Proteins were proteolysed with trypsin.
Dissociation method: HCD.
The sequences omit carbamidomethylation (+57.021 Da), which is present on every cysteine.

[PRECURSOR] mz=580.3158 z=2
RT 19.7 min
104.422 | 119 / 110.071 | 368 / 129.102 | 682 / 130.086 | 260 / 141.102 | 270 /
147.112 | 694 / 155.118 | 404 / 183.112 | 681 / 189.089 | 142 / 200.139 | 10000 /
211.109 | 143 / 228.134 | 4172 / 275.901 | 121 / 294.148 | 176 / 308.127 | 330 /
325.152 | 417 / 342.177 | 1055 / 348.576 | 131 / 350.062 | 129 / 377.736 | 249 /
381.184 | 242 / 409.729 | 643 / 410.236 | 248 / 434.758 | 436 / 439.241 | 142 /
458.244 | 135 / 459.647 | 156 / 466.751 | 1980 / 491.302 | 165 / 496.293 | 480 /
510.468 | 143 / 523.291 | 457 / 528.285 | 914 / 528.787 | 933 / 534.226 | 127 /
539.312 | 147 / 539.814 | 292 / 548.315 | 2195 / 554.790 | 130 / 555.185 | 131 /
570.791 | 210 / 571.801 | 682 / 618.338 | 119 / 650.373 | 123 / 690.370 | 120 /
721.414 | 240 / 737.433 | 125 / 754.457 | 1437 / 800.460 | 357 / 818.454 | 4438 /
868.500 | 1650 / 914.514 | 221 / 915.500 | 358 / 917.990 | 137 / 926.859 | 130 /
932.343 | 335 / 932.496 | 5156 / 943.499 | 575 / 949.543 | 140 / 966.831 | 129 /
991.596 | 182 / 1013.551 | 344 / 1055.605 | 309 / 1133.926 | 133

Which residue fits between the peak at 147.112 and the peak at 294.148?
Between the peaks lies a gap of 147.036, matching methionine (M) with oxidation, for which the residue mass is 147.035.

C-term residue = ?
K, lysine.

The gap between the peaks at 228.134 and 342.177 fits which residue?
The gap is 114.043, which matches asparagine (N), residue mass 114.043.

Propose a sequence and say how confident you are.
NINPARISM[Oxidation]K 0.99

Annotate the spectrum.
ion	m/z
y1	147.112
y2	294.148
y3	381.184
y5	650.373
y7	818.454
y7^2	409.729
y8	932.496
y8^2	466.751
y9^2	523.291
b2	228.134
b3	342.177
y1-H2O	129.102
y1-NH3	130.086
y7-CH4SO	754.457
y8-CH4SO	868.500
y8-NH3^2	458.244
b2-NH3	211.109
b3-NH3	325.152
a2	200.139
p-CH4SO^2	548.315
p-NH3^2	571.801
internal NPAR	439.241